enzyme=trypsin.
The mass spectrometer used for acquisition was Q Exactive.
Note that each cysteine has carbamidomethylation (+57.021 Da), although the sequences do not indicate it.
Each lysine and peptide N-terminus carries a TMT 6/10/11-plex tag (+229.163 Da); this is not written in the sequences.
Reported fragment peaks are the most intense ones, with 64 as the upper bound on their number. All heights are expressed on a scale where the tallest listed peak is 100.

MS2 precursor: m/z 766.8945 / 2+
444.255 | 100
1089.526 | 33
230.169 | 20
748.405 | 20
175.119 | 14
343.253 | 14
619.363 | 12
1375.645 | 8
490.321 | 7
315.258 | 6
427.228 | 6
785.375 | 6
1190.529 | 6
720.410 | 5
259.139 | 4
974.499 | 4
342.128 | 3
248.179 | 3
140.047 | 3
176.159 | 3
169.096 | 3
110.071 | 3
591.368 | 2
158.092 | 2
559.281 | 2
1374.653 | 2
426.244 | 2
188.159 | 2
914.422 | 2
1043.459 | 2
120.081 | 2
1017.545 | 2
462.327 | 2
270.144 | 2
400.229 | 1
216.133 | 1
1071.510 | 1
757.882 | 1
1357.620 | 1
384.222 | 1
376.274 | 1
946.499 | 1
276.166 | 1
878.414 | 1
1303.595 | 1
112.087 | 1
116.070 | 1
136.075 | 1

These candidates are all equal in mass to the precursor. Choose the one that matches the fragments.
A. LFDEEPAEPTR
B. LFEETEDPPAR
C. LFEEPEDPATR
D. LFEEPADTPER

Candidate C, LFEEPEDPATR. The counts of b and y ions that match are 6 for A, 9 for B, 14 for C and 9 for D.

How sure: 99%
Fragment annotation: imm. R-NH3 112.087; imm. F 120.081; y1-NH3 158.092; internal PA 169.096; y1 175.119; cleaved tag 230.169; y2-NH3 259.139; internal PAT 270.144; y2 276.166; a1 315.258; internal PED 342.128; b1 343.253; y4-H2O 426.244; y4-NH3 427.228; y4 444.255; a2 462.327; b2 490.321; y5 559.281; a3 591.368; b3 619.363; a4 720.410; b4 748.405; parent-H2O++ 757.882; y7 785.375; y8 914.422; a6 946.499; b6 974.499; y9 1043.459; b7-H2O 1071.510; b7 1089.526; y10 1190.529